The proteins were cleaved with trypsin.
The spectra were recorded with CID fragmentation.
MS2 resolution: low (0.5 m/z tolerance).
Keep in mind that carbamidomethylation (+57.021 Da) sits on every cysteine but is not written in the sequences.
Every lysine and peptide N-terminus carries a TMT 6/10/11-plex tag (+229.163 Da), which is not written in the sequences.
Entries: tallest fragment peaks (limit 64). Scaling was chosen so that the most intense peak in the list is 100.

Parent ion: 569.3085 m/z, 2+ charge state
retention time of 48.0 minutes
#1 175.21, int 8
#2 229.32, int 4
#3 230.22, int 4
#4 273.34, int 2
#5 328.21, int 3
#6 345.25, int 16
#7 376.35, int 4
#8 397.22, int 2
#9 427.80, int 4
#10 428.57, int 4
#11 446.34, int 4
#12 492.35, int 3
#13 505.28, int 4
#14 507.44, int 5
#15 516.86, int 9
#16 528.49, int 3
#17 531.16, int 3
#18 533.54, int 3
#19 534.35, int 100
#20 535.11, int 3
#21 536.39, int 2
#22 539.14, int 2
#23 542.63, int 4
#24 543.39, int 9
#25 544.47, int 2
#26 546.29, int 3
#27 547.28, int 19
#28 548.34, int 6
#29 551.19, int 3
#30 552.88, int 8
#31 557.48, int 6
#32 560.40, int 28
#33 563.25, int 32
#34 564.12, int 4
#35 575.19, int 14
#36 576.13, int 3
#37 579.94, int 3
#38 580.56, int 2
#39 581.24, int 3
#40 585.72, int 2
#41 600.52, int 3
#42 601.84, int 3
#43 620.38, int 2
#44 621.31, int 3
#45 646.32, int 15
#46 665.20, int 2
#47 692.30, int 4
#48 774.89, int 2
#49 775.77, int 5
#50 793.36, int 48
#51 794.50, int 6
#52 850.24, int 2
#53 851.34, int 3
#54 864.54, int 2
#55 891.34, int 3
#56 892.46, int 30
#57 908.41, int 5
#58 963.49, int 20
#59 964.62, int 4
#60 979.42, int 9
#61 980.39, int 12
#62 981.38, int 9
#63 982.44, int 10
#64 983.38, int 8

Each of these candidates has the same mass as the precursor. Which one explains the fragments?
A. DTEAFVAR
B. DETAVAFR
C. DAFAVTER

Choose A, DTEAFVAR. Ion types: b and y; matched: 12 for A, 9 for B and 7 for C.

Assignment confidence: 0.99
Marked peaks:
  175.21 y1
  492.35 y4
  563.25 y5
  692.30 y6
  446.34 b2
  575.19 b3
  646.32 b4
  892.46 b6
  963.49 b7
  328.21 y3-NH3
  546.29 y5-NH3
  547.28 a3
  345.25 y3 or b1
  793.36 y7 or b5
  560.40 prec-H2O 2+
  564.12 y5 isotope
  576.13 b3 isotope
  964.62 b7 isotope